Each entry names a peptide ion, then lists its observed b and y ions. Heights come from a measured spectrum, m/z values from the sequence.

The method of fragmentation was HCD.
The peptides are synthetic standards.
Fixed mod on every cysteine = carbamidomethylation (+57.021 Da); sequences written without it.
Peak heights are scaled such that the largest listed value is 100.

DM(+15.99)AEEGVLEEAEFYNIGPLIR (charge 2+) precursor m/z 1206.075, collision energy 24
175.119 12 y1
263.070 9 b2
288.203 4 y2
334.107 10 b3
401.287 1 y3
463.149 17 b4
498.340 33 y4
555.361 100 y5
592.192 15 b5
649.213 12 b6
668.445 16 y6
748.282 44 b7
782.488 33 y7
861.366 25 b8
945.552 31 y8
975.004 1 y17^2
990.408 18 b9
1039.526 2 y18^2
1075.044 2 y19^2
1092.620 31 y9
1119.451 11 b10
1148.562 1 y20^2
1190.488 11 b11
1221.663 26 y10
1292.700 30 y11
1319.531 12 b12
1421.742 29 y12
1466.599 9 b13
1550.785 30 y13
1629.662 5 b14
1663.869 41 y14
1743.705 2 b15
1762.937 3 y15
1819.959 12 y16
1856.789 10 b16
1913.811 2 b17
1949.001 4 y17

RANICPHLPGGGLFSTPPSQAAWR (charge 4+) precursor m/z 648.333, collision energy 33
175.119 6 y1
308.155 1 b5^2
361.198 2 y2
391.870 1 b11^3
408.212 14 y7^2
425.211 20 b7^2
432.235 3 y3
455.272 1 b4
456.738 100 y8^2
481.753 11 b8^2
503.272 6 y4
507.262 1 y9^2
526.605 1 b15^3
530.279 3 b9^2
558.790 2 b10^2
587.301 5 b11^2
615.303 8 b5
615.812 40 b12^2
631.331 5 y5
672.354 47 b13^2
718.363 10 y6
720.365 1 b21^3
745.888 16 b14^2
789.404 5 b15^2
815.416 40 y7
839.928 2 b16^2
849.415 7 b7
912.469 42 y8
962.499 29 b8
1013.516 2 y9
1100.548 2 y10
1230.616 2 b12

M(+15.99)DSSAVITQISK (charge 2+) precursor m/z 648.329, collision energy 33
147.113 14 y1
234.145 37 y2
263.070 100 b2
347.229 22 y3
350.102 28 b3
437.134 4 b4
475.287 15 y4
508.171 8 b5
576.335 53 y5
607.239 8 b6
689.419 64 y6
720.323 2 b7
788.488 43 y7
859.525 31 y8
946.557 36 y9
1033.589 28 y10
1148.616 10 y11

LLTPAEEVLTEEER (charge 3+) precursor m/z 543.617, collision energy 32
175.119 44 y1
227.175 88 b2
304.162 23 y2
328.223 20 b3
433.204 19 y3
438.227 6 y7^2
562.247 16 y4
651.315 11 y11^2
663.294 30 y5
701.838 7 y12^2
754.398 5 b7
758.380 100 y13^2
776.378 25 y6
853.467 4 b8
875.447 12 y7
1004.490 8 y8
1133.532 9 y9
1204.569 10 y10

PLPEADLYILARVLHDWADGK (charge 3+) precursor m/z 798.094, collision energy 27
147.113 3 y1
204.134 7 y2
211.144 37 b2
319.161 2 y3
390.198 4 y4
576.278 9 y5
691.305 3 y6
747.415 6 y13^2
828.363 3 y7
828.946 6 y14^2
885.489 6 y15^2
943.002 4 y16^2
978.521 12 y17^2
1040.516 5 y9
1043.042 7 y18^2
1091.568 100 y19^2
1493.822 2 y13

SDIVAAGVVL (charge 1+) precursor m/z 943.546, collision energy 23
231.170 1 y2
316.150 3 b3
330.239 1 y3
415.219 5 b4
458.297 5 y5
486.256 10 b5
529.334 7 y6
557.293 21 b6
614.314 44 b7
628.403 2 y7
713.383 100 b8
812.451 43 b9

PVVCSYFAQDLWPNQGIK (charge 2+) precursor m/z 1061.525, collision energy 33
147.113 3 y1
197.128 48 b2
260.197 2 y2
296.197 19 b3
317.218 7 y3
445.277 5 y4
456.228 10 b4
543.260 7 b5
559.320 5 y5
656.373 100 y6
706.323 5 b6
842.452 21 y7
853.391 3 b7
924.428 2 b8
955.536 8 y8
1052.487 2 b9
1070.563 7 y9
1167.514 4 b10
1198.621 3 y10
1269.659 9 y11
1280.598 2 b11
1416.727 6 y12
1579.790 2 y13
1666.822 3 y14
1826.853 2 y15

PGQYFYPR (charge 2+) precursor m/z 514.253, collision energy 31
155.081 55 b2
175.119 31 y1
272.172 32 y2
283.140 63 b3
435.235 24 y3
446.203 10 b4
582.303 51 y4
593.272 7 b5
745.367 76 y5
930.447 100 y7

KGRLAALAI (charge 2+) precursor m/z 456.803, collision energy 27
132.102 31 y1
203.139 39 y2
263.677 1 b5^2
299.195 7 b6^2
316.223 2 y3
355.737 49 b7^2
387.260 1 y4
391.256 100 b8^2
455.309 1 b4
526.346 6 b5
597.383 20 b6
710.467 53 b7
727.482 1 y7
781.504 44 b8
784.504 8 y8

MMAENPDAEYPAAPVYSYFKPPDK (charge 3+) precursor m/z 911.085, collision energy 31
147.113 6 y1
263.088 37 b2
334.125 29 b3
359.193 9 y3
447.740 2 y7^2
456.245 100 y4
463.168 10 b4
572.787 4 y9^2
577.211 17 b5
584.340 15 y5
622.322 3 y10^2
670.848 19 y11^2
674.264 3 b6
706.366 6 y12^2
731.409 10 y6
790.411 14 y14^2
860.328 5 b8
871.943 7 y15^2
894.472 9 y7
981.504 14 y8
989.370 11 b9
1078.023 6 y19^2
1144.567 17 y9
1152.434 11 b10
1243.636 4 y10
1340.688 39 y11
1391.561 3 b13
1411.726 5 y12
1482.763 3 y13
1579.816 20 y14

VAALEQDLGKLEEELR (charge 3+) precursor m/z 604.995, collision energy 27
171.113 30 b2
175.119 1 y1
242.150 16 b3
288.203 4 y2
355.234 2 b4
417.246 1 y3
458.759 1 y7^2
484.277 1 b5
487.269 4 y8^2
513.285 1 b10^2
543.811 4 y9^2
546.288 3 y4
601.325 5 y10^2
665.354 14 y11^2
675.331 3 y5
727.362 1 b7
729.875 36 y12^2
786.417 32 y13^2
788.415 3 y6
821.936 100 y14^2
857.455 41 y15^2
973.531 2 y8

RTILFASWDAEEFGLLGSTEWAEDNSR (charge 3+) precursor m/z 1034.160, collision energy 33
175.119 46 y1
376.194 28 y3
484.324 11 b4
491.221 24 y4
545.788 11 b9^2
620.263 24 y5
631.393 12 b5
645.828 9 b11^2
691.301 34 y6
702.430 28 b6
710.349 11 b12^2
789.462 20 b7
812.394 16 b14^2
877.380 46 y7
975.541 15 b8
1006.422 22 y8
1090.568 25 b9
1107.470 27 y9
1161.605 16 b10
1251.524 100 y11
1290.648 13 b11
1364.608 34 y12
1365.620 24 y24^2
1419.690 21 b12
1623.780 22 b14